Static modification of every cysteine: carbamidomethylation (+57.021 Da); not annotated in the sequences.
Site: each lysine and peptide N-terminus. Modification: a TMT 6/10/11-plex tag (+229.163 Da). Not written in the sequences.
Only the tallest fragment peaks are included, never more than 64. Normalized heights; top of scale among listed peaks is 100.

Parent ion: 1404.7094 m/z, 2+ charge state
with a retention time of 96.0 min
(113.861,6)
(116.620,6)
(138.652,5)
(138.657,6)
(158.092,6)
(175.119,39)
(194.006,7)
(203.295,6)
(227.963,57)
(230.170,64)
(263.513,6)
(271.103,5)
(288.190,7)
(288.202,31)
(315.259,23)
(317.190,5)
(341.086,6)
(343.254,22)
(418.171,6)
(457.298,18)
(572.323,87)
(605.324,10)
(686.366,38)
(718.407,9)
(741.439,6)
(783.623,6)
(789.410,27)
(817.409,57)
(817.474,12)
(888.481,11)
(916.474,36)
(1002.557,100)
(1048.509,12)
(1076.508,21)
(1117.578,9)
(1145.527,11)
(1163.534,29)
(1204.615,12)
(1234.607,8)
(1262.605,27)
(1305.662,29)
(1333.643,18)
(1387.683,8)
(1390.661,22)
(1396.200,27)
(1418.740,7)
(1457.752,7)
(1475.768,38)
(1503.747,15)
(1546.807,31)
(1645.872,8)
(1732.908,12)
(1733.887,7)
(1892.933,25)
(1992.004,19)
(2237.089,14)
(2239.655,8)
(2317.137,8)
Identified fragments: y1 +R (175.119), y2 +L (288.202), y5 +TSE (605.324), y6 +L (718.407), y7 +V (817.474), y9 +AN (1002.557), y10 +D (1117.578), y11 +S (1204.615), y12 +T (1305.662), y13 +I (1418.740), y14 +G (1475.768), y15 +A (1546.807), y16 +V (1645.872), y17 +S (1732.908), y18 +C (1892.933), y19 +V (1992.004), y21 +NM (2237.089), b1 +L (343.254), b2 +N (457.298), b3 +D (572.323), b4 +N (686.366), b5 +M (817.409), b6 +V (916.474), b7 +C (1076.508), b8 +S (1163.534), b9 +V (1262.605), b10 +A (1333.643), b11 +G (1390.661), b12 +I (1503.747), y1-NH3 (158.092), y14-H2O (1457.752), b8-H2O (1145.527), a1 (315.259), a5 (789.410), a6 (888.481), a7 (1048.509), a9 (1234.607), precursor-NH3^2+ (1396.200), whole tag (230.170)
Peptide: LNDNMVCSVAGITSDANVLTSELR, 99%
Modified residues: only the fixed ones
Calculated monoisotopic mass: 2807.3996 Da
Precursor mass error: +1.6 ppm
Explained intensity: 85%
Backbone bonds with an ion: 20 of 23
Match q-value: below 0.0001
Protein match: Proteasome subunit alpha type-4 (Prosalpha3, P18053)
Observed mass: 2807.404 Da
Order taken from the database: A16-N17, T20-E22

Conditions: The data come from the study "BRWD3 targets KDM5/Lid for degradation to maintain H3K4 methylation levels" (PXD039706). The sample comes from Drosophila melanogaster. Sample details: material: embryos; time: 18-24 h after egg laying; extract: anti-HA immunoprecipitation; mixed conditions: BRWD3-HA IP and Oregon-R control IP, 3 replicates each. Digested with trypsin. The mass spectrometer used was Orbitrap Fusion, with HCD as the fragmentation method.